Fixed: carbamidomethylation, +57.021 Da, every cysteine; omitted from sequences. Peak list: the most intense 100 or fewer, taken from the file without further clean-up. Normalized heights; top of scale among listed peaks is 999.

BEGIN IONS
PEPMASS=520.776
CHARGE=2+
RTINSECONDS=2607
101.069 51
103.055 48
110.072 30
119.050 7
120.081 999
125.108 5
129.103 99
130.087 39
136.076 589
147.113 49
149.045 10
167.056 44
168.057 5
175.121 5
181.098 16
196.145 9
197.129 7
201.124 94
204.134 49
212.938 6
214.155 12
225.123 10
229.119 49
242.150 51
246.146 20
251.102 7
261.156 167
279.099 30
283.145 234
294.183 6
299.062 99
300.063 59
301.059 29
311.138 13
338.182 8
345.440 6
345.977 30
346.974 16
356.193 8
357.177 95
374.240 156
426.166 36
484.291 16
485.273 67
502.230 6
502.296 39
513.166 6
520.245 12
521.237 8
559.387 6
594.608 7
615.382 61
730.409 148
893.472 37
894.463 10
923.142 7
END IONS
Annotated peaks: 147.113 y1 +K, 204.134 y2 +G, 261.156 y3 +G, 374.240 y4 +L, 502.296 y5 +Q, 615.382 y6 +I, 730.409 y7 +D, 893.472 y8 +Y, 311.138 b2 +FY, 426.166 b3 +D, 129.103 y1-18, 130.087 y1-17, 485.273 y5-17, 283.145 a2, 201.124 int DI-28, 214.155 int IQ-28, 229.119 int DI, 242.150 int IQ, 251.102 int YD-28, 279.099 int YD, 356.193 int QLGG, 357.177 int DIQ, 101.069 imm Q, 120.081 imm F, 136.076 imm Y
Suggested sequence: FYDIQLGGK
P(correct): 99%
Lower-ranked matches: nothing close
Mods: none; Monoisotopic mass: 1039.5338 Da; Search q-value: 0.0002; From protein: FeS assembly protein SufD (sufD, S5ZV01); Protein positions: 190-198

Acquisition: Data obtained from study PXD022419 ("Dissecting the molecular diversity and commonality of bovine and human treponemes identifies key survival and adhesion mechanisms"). Experimental condition: organism: Treponema pedis; material: cell pellet. The protein sample was treated with trypsin for digestion. Analysis was carried out on Q Exactive.